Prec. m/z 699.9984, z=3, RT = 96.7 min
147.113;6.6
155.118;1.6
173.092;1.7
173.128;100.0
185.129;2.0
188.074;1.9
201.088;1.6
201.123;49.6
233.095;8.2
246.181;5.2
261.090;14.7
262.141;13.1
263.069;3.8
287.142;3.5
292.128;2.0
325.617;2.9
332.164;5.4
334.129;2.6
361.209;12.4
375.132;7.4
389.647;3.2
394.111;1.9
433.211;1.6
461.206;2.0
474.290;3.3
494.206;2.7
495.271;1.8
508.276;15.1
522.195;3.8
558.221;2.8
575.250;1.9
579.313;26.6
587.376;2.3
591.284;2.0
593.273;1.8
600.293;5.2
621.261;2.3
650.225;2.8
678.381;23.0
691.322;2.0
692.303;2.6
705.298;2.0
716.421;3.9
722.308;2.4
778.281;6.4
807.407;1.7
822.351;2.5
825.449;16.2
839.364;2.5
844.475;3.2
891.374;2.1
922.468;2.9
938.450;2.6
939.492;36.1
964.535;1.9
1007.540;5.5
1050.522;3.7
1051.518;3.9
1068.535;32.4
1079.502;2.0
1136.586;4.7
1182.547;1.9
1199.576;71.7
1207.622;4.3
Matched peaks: 147.11 [y1], 246.18 [y2], 263.07 [b2], 361.21 [y3], 394.11 [b3], 474.29 [y4], 495.27 [y8-H2O^2], 587.38 [y5], 650.23 [b5], 716.42 [y6], 778.28 [b6], 844.48 [y7], 891.37 [b7], 1007.54 [y8], 1136.59 [y9], 1207.62 [y10]
Best candidate: DM[Oxidation]MQQQLAEYQELLDVK - 80%; else DMM[Oxidation]QQQLAEYQELLDVK - 10%
The doubt is over which residue is modified.
Species: Bos taurus
Measured neutral mass: 2096.973 Da
Looks chimeric with: TVMENFVAFVDK [z=2] - 201.12 [b2], 262.14 [y2], 332.16 [b3], 461.21 [b4], 508.28 [y4], 575.25 [b5], 579.31 [y5], 678.38 [y6], 825.45 [y7], 939.49 [y8], 1068.54 [y9], 1199.58 [y10]

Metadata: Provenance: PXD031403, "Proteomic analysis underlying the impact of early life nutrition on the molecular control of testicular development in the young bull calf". The biological material was derived from Bos taurus. Holstein bull calves were fed a high or moderate plane of nutrition for the first 12 weeks of life. Testes parenchyma proteomes were compared to see how early life nutrition affects testicular development. Sample conditions: material: testes parenchyma. The digesting enzyme was trypsin. Fragment spectra were generated by HCD and measured on Q Exactive.